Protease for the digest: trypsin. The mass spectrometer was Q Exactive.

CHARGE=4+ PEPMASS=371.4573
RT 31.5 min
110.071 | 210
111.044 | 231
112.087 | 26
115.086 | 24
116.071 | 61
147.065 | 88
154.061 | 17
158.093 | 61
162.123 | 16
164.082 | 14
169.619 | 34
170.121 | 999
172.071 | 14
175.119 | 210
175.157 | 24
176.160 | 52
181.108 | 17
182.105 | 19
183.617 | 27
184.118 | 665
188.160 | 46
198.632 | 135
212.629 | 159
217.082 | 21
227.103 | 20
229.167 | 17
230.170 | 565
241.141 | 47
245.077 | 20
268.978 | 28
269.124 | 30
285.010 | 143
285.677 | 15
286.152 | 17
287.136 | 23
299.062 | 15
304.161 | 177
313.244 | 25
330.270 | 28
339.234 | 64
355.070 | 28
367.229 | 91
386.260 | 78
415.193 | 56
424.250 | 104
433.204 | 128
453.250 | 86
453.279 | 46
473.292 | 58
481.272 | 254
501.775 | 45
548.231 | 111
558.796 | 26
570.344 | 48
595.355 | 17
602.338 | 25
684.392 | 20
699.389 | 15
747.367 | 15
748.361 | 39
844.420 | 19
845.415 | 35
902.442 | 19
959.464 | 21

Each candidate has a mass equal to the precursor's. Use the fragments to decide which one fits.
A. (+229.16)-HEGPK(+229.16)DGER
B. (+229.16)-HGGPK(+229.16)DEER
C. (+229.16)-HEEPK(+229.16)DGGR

The answer is B, (+229.16)-HGGPK(+229.16)DEER. Compare the matched b and y ions: 5 for A, 13 for B and 4 for C.

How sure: confident, 99%
Labelled peaks: [(110.07, "immonium H"), (112.09, "immonium R-NH3"), (158.09, "y1-NH3"), (175.12, "y1"), (184.12, "b1 2+"), (212.63, "b2 2+"), (217.08, "int. DE-CO"), (230.17, "cleaved tag"), (241.14, "b3 2+"), (245.08, "int. DE"), (286.15, "y2-H2O"), (287.14, "y2-NH3"), (304.16, "y2"), (339.23, "a1"), (367.23, "b1"), (415.19, "y3-H2O"), (424.25, "b2"), (433.20, "y3"), (453.25, "y5 2+"), (453.28, "a3"), (473.29, "int. K(+229.16)D"), (481.27, "b3"), (501.78, "y6 2+"), (548.23, "y4"), (558.80, "y8 2+"), (570.34, "int. PK(+229.16)D"), (602.34, "int. K(+229.16)DE"), (699.39, "int. PK(+229.16)DE")]